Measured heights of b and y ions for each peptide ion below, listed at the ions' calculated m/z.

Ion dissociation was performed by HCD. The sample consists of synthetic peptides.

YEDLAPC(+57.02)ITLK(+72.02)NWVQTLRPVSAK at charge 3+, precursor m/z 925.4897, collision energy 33
[147.1128, 4] y1,
[218.1499, 2] y2,
[293.1132, 36] b2,
[305.1819, 8] y3,
[408.1401, 100] b3,
[501.3031, 22] y5,
[521.2242, 9] b4,
[592.2613, 8] b5,
[642.8748, 2] y11(2+),
[657.4042, 17] y6,
[699.8962, 3] y12(2+),
[770.4883, 9] y7,
[799.9543, 7] y13(2+),
[856.4963, 2] y14(2+),
[871.5359, 20] y8,
[907.0201, 14] y15(2+),
[962.4288, 7] b8,
[963.5622, 7] y16(2+),
[999.5945, 37] y9,
[1098.6630, 32] y10,
[1284.7423, 23] y11,
[1398.7852, 41] y12,
[1598.9012, 29] y13,
[1711.9854, 10] y14,
[1813.0331, 14] y15,
[1926.1171, 5] y16

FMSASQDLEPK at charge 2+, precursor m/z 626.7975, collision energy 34
[147.1128, 32] y1,
[244.1656, 81] y2,
[279.1162, 24] b2,
[366.1482, 11] b3,
[373.2082, 13] y3,
[486.2922, 13] y4,
[601.3192, 15] y5,
[729.3777, 5] y6,
[816.4098, 34] y7,
[887.4469, 21] y8,
[974.4789, 100] y9,
[1105.5194, 12] y10

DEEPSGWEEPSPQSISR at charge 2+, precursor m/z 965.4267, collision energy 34
[175.1190, 30] y1,
[245.0768, 21] b2,
[262.1510, 11] y2,
[374.1194, 7] b3,
[462.2671, 4] y4,
[687.3784, 16] y6,
[774.4105, 10] y7,
[778.8706, 9] y14(2+),
[801.3050, 4] b7,
[871.4632, 100] y8,
[1000.5058, 33] y9,
[1129.5483, 42] y10,
[1315.6277, 16] y11,
[1372.6492, 13] y12,
[1459.6812, 9] y13,
[1556.7340, 12] y14

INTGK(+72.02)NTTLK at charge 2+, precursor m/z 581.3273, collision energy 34
[147.1128, 42] y1,
[228.1343, 44] b2,
[260.1969, 14] y2,
[329.1819, 9] b3,
[361.2445, 13] y3,
[386.2034, 5] b4,
[401.2087, 9] b7(2+),
[462.2922, 20] y4,
[467.7638, 6] y8(2+),
[576.3351, 36] y5,
[776.4512, 21] y6,
[833.4727, 64] y7,
[934.5204, 100] y8,
[1048.5634, 58] y9